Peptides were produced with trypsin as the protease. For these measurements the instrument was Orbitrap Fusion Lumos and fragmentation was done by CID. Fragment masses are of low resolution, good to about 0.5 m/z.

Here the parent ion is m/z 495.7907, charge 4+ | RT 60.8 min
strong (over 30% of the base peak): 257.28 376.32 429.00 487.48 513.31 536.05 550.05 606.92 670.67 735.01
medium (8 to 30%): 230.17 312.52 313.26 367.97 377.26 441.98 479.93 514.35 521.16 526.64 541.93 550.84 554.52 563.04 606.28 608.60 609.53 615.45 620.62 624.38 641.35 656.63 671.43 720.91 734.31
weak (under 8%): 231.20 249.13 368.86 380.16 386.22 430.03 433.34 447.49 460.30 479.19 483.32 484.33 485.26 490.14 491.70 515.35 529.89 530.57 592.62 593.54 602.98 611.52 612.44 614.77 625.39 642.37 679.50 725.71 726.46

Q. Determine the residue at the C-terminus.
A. Lysine (K)

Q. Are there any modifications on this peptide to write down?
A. Yes, this peptide carries a TMT 6/10/11-plex tag on the N-terminus and a TMT 6/10/11-plex tag on K12.

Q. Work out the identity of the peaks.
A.
  376.32 y1
  513.31 y2
  257.28 y2++
  641.35 y3
  441.98 y5++
  563.04 y7++
  620.62 y8++
  386.22 b1
  429.00 b5++
  550.05 b7++
  606.28 b8++
  670.67 b9++
  536.05 b11+++
  624.38 y3-NH3
  734.31 b10++ or y10++
  377.26 y1 13C
  642.37 y3 13C

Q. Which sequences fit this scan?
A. (+229.16)-RQNLDEILQQHK(+229.16)
Estimated confidence: confident, 99%

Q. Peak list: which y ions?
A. y1, y2, y3, y5, y7 and y8.